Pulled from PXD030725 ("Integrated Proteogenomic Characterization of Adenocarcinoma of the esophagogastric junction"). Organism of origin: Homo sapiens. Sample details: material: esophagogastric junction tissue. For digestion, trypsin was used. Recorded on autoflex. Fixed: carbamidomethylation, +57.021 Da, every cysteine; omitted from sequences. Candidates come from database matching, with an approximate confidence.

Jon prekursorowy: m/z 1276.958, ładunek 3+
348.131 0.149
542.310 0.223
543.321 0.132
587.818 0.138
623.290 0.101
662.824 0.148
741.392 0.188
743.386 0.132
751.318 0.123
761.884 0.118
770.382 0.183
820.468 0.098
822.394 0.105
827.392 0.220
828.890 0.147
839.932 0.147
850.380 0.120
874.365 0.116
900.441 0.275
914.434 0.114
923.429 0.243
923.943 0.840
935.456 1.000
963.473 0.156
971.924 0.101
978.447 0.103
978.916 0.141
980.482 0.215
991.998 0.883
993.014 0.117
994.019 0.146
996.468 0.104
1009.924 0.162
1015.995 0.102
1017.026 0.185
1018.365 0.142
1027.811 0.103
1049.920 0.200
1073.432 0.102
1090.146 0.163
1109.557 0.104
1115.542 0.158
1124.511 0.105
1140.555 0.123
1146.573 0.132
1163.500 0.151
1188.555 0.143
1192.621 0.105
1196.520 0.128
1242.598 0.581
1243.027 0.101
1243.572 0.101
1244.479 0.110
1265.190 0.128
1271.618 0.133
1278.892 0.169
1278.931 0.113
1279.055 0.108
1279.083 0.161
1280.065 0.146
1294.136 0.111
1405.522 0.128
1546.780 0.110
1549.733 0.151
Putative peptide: IISLDPSDCLQPLSMQALPAQ[Deamidated]PESLCIVEMGGTEK [toss-up, 40%]; IISLDPSDCLQPLSMQALPAQPESLCIVEMGGTEK as its M+1 isotope [long shot, 5%]
Either deamidation, or the instrument picked a heavier isotope.
Fragment annotation, assuming the first:
923.943 y17^2+
1242.598 b11
542.310 b5
980.482 y18^2+
963.473 y9
1549.733 y14
751.318 y7
1294.136 y24^2+
1015.995 y19^2+